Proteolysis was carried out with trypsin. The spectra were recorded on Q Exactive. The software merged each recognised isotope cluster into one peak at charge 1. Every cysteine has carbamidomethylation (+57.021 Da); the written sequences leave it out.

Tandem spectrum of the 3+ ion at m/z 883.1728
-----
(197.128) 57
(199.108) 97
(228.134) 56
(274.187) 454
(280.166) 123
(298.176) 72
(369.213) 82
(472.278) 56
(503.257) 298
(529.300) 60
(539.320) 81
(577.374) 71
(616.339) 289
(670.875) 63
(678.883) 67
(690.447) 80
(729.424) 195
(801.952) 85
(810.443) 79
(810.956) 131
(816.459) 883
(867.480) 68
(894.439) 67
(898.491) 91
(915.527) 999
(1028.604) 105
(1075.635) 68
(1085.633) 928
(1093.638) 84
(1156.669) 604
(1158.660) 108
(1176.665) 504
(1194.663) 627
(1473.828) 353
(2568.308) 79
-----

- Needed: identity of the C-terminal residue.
  It is arginine (R).

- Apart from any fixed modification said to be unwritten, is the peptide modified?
  No reportable modification.

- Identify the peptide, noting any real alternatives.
  #1 IPVPGILGTSASTPTVAGIVSLLNDVR	99%

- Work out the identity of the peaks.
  {"int. PV": 197.128, "int. TP": 199.108, "int. LN": 228.134, "y2": 274.187, "int. PTV-H2O": 280.166, "int. PTV": 298.176, "int. PTVA": 369.213, "y4": 503.257, "int. PGILGT": 539.320, "b6": 577.374, "y5": 616.339, "b7": 690.447, "y6": 729.424, "y7": 816.459, "y8-NH3": 898.491, "y8": 915.527, "y9": 1028.604, "y10": 1085.633, "b12": 1093.638, "y11": 1156.669, "b13-H2O": 1176.665, "b13": 1194.663, "b16-H2O": 1473.828}

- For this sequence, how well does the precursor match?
  Taking 883.1725 as the calculated m/z, the error equals +0.4 ppm.

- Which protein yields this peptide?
  Tripeptidyl-peptidase 1 (NEMVEDRAFT_v1g242624, A7S3J9), residues 484 to 510.

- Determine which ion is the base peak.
  Peak m/z 915.527 -> y8: the last 8 residues (VSLLNDVR), charge 1+.